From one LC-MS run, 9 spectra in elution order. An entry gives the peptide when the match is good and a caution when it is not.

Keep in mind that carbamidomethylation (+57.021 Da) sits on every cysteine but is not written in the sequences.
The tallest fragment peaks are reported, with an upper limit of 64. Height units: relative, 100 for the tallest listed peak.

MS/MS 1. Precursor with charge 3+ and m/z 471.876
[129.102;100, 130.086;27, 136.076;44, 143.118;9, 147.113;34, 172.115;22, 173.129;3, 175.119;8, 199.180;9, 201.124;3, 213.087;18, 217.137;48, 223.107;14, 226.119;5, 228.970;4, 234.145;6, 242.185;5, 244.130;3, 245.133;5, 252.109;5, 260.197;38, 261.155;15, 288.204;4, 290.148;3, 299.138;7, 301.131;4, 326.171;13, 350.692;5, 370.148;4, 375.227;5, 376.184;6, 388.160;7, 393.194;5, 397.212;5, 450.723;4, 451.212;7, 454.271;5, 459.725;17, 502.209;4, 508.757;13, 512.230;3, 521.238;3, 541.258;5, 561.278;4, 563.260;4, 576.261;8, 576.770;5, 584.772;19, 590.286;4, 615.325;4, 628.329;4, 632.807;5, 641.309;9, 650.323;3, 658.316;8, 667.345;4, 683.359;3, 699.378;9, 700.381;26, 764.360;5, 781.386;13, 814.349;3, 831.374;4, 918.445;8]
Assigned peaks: 175.119 [y1] | 290.148 [y2] | 299.138 [b4-H2O] | 563.260 [y4] | 814.349 [y7-NH3] | 831.374 [y7]
Best match: GSTAHEPGNSWDR
How sure: 90%
Elemental formula: C58H84N20O22
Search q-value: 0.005
Order not shown by the fragments: G1-E6, P7-N9, S10-W11

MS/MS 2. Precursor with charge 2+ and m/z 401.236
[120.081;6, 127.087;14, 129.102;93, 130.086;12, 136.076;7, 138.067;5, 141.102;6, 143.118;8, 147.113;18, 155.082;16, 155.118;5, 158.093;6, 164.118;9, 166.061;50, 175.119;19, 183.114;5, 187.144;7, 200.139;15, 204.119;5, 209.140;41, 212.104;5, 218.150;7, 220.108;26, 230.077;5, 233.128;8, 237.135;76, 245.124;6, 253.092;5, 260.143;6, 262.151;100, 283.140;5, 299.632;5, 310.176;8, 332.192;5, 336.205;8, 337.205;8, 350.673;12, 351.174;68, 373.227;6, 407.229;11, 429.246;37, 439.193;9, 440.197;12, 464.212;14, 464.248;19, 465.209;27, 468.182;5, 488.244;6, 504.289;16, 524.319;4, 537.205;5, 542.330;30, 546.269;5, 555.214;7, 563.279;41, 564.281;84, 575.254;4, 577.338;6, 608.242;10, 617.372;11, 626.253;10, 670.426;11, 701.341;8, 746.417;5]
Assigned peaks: 129.102 [y1-H2O] | 130.086 [y1-NH3] | 147.113 [y1] | 200.139 [y2-H2O] | 218.150 [y2] | 260.143 [b2] | 332.192 [y3] | 373.227 [b3] | 429.246 [y4] | 542.330 [y5] | 670.426 [y6]
Best match: MKLPNAK
How sure: 90%
Elemental formula: C35H64N10O9S
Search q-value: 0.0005
Order not shown by the fragments: none

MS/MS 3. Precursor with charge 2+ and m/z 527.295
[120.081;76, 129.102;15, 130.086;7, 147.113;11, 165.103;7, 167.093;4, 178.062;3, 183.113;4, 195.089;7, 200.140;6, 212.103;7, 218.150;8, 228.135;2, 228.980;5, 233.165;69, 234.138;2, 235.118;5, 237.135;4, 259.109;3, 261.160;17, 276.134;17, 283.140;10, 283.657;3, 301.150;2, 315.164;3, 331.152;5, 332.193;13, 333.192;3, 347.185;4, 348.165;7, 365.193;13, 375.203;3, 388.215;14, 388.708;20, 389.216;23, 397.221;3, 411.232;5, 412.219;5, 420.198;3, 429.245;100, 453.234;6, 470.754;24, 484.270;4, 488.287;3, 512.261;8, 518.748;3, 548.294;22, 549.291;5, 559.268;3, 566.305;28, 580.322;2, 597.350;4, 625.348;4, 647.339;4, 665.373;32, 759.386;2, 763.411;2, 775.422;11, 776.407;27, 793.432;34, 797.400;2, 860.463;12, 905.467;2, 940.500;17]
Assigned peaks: 120.081 [imm. F] | 129.102 [y1-H2O] | 130.086 [y1-NH3] | 147.113 [y1] | 200.140 [y2-H2O] | 212.103 [PN internal] | 218.150 [y2] | 228.135 [QV internal] | 233.165 [a2] | 235.118 [HP internal] | 237.135 [VH internal] | 261.160 [b2] | 276.134 [FQ internal] | 283.140 [PNA internal] | 283.657 [y5 2+] | 315.164 [y3-NH3] | 332.193 [y3] | 333.192 [y6 2+] | 365.193 [QVH internal] | 375.203 [FQV internal] | 388.708 [y7-NH3 2+] | 389.216 [b3] | 397.221 [y7 2+] | 411.232 [y4-H2O] | 412.219 [y4-NH3] | 420.198 [HPNA internal] | 429.245 [y4] | 470.754 [y8 2+] | 488.287 [b4] | 512.261 [FQVH internal] | 566.305 [y5] | 597.350 [a5] | 625.348 [b5] | 665.373 [y6] | 776.407 [y7-NH3] | 793.432 [y7] | 940.500 [y8]
Best match: LFQVHPNAK
How sure: 99%
Elemental formula: C49H76N14O12
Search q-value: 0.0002
Order not shown by the fragments: none

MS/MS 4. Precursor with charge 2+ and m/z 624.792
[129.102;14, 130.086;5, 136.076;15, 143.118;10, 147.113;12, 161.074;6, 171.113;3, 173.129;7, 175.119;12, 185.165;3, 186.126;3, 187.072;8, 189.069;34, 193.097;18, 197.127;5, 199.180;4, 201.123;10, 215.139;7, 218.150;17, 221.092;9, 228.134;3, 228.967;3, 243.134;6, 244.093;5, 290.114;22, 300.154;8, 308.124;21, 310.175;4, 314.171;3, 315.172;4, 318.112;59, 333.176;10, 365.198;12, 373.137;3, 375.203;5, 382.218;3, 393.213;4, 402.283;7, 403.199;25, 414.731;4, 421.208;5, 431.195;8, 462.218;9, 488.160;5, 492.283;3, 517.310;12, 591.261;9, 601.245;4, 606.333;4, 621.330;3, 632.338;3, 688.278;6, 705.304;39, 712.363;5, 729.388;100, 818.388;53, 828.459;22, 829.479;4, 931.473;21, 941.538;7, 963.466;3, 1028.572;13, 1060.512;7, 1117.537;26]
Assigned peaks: 129.102 [y1-H2O] | 130.086 [y1-NH3] | 147.113 [y1] | 161.074 [a2] | 187.072 [GE internal] | 189.069 [b2] | 201.123 [y2-NH3] | 215.139 [EI-CO internal] | 218.150 [y2] | 228.134 [IN internal] | 243.134 [EI internal] | 244.093 [NE internal] | 290.114 [a3] | 300.154 [GEI internal] | 318.112 [b3] | 333.176 [y3] | 373.137 [NEE internal] | 403.199 [a4] | 431.195 [b4] | 462.218 [y4] | 488.160 [NEED internal] | 591.261 [y5] | 688.278 [y6-NH3] | 705.304 [y6] | 818.388 [y7] | 931.473 [y8] | 1060.512 [y9] | 1117.537 [y10]
Best match: MGEIINEEDAK
How sure: 99%
Elemental formula: C51H85N13O21S
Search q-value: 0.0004
Order not shown by the fragments: none

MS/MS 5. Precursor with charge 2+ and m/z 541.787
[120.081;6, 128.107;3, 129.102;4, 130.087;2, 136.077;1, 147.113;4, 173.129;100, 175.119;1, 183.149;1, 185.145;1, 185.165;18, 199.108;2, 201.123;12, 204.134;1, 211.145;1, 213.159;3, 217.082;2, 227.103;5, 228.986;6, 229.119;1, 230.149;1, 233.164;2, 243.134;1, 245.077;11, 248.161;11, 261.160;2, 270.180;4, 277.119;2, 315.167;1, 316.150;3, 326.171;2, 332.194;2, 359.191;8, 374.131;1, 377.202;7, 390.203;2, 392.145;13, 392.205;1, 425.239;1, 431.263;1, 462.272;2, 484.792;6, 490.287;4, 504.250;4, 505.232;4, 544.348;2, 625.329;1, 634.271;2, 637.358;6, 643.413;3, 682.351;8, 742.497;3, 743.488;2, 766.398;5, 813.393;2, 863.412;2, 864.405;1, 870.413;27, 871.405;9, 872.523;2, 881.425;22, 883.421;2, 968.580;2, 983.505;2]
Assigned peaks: 136.077 [imm. Y] | 175.119 [y1] | 185.165 [a2] | 213.159 [b2] | 270.180 [b3] | 625.329 [y5] | 682.351 [y6] | 813.393 [y7] | 870.413 [y8] | 983.505 [y9]
Best match: VIGMGYLSSR
How sure: 99%
Elemental formula: C47H79N13O14S
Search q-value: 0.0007
Order not shown by the fragments: Y6-S9

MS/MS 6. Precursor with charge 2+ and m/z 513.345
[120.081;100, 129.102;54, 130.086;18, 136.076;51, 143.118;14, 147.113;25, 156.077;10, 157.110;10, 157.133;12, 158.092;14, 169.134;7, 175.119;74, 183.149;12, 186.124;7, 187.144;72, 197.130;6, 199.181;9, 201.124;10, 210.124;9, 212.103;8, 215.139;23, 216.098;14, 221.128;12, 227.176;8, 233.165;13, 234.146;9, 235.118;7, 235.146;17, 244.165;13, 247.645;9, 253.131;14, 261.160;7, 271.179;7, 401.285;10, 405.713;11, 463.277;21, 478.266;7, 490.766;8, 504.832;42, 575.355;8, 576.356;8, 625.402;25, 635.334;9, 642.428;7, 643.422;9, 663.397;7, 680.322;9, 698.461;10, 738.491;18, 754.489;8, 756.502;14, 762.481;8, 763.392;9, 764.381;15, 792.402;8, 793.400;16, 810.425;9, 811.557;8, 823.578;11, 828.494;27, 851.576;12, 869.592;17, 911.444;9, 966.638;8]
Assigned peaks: 157.110 [y1-H2O] | 158.092 [y1-NH3] | 175.119 [y1] | 271.179 [y2-NH3] | 401.285 [y3] | 504.832 [p-NH3 2+] | 625.402 [b5] | 643.422 [y5] | 738.491 [b6] | 756.502 [y6] | 823.578 [a7] | 851.576 [b7] | 869.592 [y7]
Best match: RLLIELLR
How sure: 80%
Next best: RLLLEILR [15%]
The I/L forms fit the peaks equally well.

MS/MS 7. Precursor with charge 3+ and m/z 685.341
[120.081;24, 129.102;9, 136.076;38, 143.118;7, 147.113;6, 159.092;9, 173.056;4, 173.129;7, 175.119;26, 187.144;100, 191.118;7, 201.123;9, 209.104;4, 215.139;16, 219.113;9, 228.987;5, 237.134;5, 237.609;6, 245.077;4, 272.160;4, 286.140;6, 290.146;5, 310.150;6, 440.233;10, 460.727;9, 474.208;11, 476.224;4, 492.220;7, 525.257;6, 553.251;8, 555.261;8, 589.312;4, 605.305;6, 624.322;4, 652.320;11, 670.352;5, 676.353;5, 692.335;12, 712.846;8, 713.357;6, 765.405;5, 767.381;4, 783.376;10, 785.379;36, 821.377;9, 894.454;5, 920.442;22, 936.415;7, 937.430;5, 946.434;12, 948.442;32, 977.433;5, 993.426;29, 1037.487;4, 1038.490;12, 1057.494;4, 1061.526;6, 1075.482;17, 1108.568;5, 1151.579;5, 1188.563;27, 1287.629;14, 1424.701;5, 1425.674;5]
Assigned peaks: 136.076 [imm. Y] | 159.092 [imm. W] | 175.119 [y1] | 187.144 [a2] | 209.104 [AH internal] | 215.139 [b2] | 237.134 [HV internal] | 245.077 [ED internal] | 272.160 [b3] | 310.150 [TAH internal] | 440.233 [y3] | 555.261 [y4] | 712.846 [y11 2+] | 767.381 [b7] | 783.376 [y6] | 920.442 [y15 2+] | 946.434 [y7] | 1075.482 [y8] | 1108.568 [b10] | 1188.563 [y9] | 1287.629 [y10] | 1424.701 [y11]
Best match: TLGWTAHVIEYVEDQHR
How sure: 99%
Elemental formula: C92H136N26O28
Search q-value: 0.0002
Order not shown by the fragments: T1-L2, W4-A6, V12-E13, Q15-H16

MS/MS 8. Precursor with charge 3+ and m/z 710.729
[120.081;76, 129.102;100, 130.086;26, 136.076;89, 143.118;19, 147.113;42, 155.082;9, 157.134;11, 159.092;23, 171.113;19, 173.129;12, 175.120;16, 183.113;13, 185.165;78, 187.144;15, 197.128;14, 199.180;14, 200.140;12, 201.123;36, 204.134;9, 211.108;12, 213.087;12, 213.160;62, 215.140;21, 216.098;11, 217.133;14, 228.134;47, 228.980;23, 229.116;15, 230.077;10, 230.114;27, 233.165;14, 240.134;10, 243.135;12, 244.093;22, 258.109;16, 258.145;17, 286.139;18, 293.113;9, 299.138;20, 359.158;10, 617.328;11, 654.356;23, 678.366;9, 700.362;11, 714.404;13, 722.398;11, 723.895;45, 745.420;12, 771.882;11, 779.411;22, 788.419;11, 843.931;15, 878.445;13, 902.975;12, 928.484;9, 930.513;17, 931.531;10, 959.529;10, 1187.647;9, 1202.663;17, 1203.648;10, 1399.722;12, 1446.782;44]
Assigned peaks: 120.081 [imm. F] | 129.102 [y1-H2O] | 130.086 [y1-NH3] | 147.113 [y1] | 185.165 [a2] | 213.160 [b2] | 258.145 [y2-H2O] | 359.158 [TQE internal] | 723.895 [y12 2+] | 779.411 [y13-H2O 2+] | 788.419 [y13 2+] | 843.931 [y14-NH3 2+] | 902.975 [y15 2+] | 1202.663 [y10] | 1446.782 [y12]
Best match: VLLTQEPFTDDIKQLLEK
How sure: 90%
Elemental formula: C97H160N22O31
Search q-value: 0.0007
Order not shown by the fragments: V1-L2, T4-Q5, P7-F8, T9-E17

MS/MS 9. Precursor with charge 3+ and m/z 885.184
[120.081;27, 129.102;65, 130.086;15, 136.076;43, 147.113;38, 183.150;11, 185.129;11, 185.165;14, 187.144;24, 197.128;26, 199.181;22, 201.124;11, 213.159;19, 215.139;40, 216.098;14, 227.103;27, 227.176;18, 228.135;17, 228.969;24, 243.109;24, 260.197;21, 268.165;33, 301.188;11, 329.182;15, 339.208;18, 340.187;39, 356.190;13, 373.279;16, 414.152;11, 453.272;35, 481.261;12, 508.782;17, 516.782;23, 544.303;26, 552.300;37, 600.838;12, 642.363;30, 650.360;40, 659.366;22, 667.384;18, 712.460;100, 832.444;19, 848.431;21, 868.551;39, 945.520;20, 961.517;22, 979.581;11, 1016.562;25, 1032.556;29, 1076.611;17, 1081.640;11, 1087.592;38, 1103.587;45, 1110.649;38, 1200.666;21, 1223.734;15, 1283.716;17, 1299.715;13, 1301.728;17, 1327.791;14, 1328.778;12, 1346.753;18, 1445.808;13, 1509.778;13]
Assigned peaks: 129.102 [y1-H2O] | 130.086 [y1-NH3] | 136.076 [imm. Y] | 147.113 [y1] | 185.129 [LA internal] | 185.165 [VL-CO internal] | 187.144 [y3 2+] | 197.128 [PV internal] | 199.181 [LL-CO internal] | 213.159 [VL internal] | 215.139 [LT internal] | 227.103 [PE internal] | 227.176 [LL internal] | 228.135 [LN internal] | 243.109 [NQ internal] | 260.197 [y2] | 340.187 [PEI internal] | 373.279 [y3] | 453.272 [PEII internal] | 481.261 [b8 2+] | 516.782 [b9 2+] | 552.300 [b10 2+] | 650.360 [b12-H2O 2+] | 659.366 [b12 2+] | 712.460 [y6] | 848.431 [b7] | 868.551 [y8] | 961.517 [b8] | 979.581 [y9-NH3] | 1032.556 [b9] | 1103.587 [b10] | 1110.649 [y10] | 1223.734 [y11] | 1299.715 [b12-H2O]
Best match: KPVM[+15.9949]NYVLAALTLLNQGVPEIIIK
How sure: 99%
Elemental formula: C123H209N29O33S
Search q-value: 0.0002
Order not shown by the fragments: K1-V7, L11-T12, N15-Q16, G17-V18, P19-I21

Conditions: Recorded for this sample: organism: Metallosphaera javensis and Candidatus Micrarchaeota ARM-1; material: whole cells; treatment: co-culture with symbiont ARM-1. Protein cleavage by trypsin. Note that the data were acquired on Orbitrap Exploris 480 with HCD fragmentation.